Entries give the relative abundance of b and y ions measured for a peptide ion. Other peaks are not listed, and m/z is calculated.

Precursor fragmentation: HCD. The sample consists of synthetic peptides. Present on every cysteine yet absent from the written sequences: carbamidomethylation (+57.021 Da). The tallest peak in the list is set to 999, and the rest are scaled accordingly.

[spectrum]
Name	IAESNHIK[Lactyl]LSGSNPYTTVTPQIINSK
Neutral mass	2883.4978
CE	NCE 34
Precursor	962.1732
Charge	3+
147.113 54 <y1+>; 185.128 86 <b2+>
234.145 112 <y2+>; 314.171 29 <b3+>
348.188 323 <y3+>; 400.237 81 <y7++>
450.761 19 <y8++>; 461.272 366 <y4+>
483.256 64 <b8++>; 539.798 39 <b9++>
574.356 203 <y5+>; 583.314 19 <b10++>
611.825 61 <b11++>; 652.305 305 <b6+>
702.414 56 <y6+>; 712.362 83 <b13++>
760.889 73 <b14++>; 765.389 341 <b7+>
799.467 999 <y7+>; 900.515 825 <y8+>
965.505 561 <b8+>; 999.583 228 <y9+>
1078.589 426 <b9+>; 1100.631 334 <y10+>
1165.621 141 <b10+>; 1201.679 414 <y11+>
1222.643 76 <b11+>; 1309.675 117 <b12+>
1350.696 102 <y24++>; 1364.742 70 <y12+>
1423.718 610 <b13+>; 1461.795 130 <y13+>
1683.834 21 <b15+>

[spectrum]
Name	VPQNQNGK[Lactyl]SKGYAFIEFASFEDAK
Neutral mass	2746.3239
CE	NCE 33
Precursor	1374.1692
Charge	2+
218.150 52 <y2+>; 333.177 54 <y3+>
462.219 45 <y4+>; 609.288 107 <y5+>
696.320 221 <y6+>; 767.357 100 <y7+>
914.425 90 <y8+>; 1043.468 63 <y9+>
1374.658 999 <y12+>

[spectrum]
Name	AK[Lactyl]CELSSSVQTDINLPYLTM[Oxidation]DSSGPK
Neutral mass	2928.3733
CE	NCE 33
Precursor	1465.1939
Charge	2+
244.166 171 <y2+>; 272.160 625 <b2+>
301.187 212 <y3+>; 388.219 187 <y4+>
475.251 464 <y5+>; 590.278 166 <y6+>
737.313 379 <y7+>; 838.361 354 <y8+>
951.445 183 <y9+>; 1211.561 999 <y11+>
1324.645 123 <y12+>; 1438.688 202 <y13+>

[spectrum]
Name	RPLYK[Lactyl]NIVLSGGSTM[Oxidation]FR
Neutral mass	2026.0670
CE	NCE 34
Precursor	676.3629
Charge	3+
175.119 166 <y1+>; 235.115 24 <y3++>
254.161 52 <b2+>; 322.187 97 <y2+>
365.716 239 <b5++>; 367.245 96 <b3+>
422.737 421 <b6++>; 469.223 31 <y3+>
479.279 480 <b7++>; 528.814 106 <b8++>
530.309 214 <b4+>; 570.270 89 <y4+>
585.356 27 <b9++>; 628.872 21 <b10++>
657.302 88 <y5+>; 714.324 230 <y6+>
730.425 236 <b5+>; 771.345 480 <y7+>
844.468 999 <b6+>; 858.377 804 <y8+>
957.552 811 <b7+>; 971.461 575 <y9+>
1056.620 664 <b8+>; 1070.530 149 <y10+>
1169.704 116 <b9+>; 1256.736 20 <b10+>